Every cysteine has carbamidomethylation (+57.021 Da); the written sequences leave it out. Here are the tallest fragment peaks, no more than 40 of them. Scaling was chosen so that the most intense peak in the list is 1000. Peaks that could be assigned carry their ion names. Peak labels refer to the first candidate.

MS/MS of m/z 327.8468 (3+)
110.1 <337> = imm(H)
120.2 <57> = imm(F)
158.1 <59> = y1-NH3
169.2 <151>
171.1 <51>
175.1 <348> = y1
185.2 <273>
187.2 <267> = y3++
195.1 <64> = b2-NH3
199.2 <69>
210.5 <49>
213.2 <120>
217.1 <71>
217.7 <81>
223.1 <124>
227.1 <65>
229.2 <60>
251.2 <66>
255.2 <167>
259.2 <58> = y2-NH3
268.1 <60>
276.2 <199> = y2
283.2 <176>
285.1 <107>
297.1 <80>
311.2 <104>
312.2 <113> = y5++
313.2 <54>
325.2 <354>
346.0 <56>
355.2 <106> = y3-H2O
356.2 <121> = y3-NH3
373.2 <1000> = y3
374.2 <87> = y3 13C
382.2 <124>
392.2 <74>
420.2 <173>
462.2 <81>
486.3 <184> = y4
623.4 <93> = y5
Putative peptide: NPFHIPTR
How sure: 0.99
Calculated monoisotopic mass: 980.5192 Da; Share of listed intensity explained: 53%; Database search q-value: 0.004; From protein: Uncharacterized protein (SPN3US_0169, G5DER2); Position in protein: 1344-1351; Species: Salmonella phage; Precursor neutral mass: 980.519 Da; Order not shown by the fragments: N1-F3

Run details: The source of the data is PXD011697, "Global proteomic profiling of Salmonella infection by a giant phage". The sample is from Salmonella phage SPN3US. Experimental condition: material: cells; medium: M9CA medium with glucose. Proteolysis: trypsin. Instrument used: Orbitrap Fusion Lumos. Fragment m/z values are accurate only to about 0.5.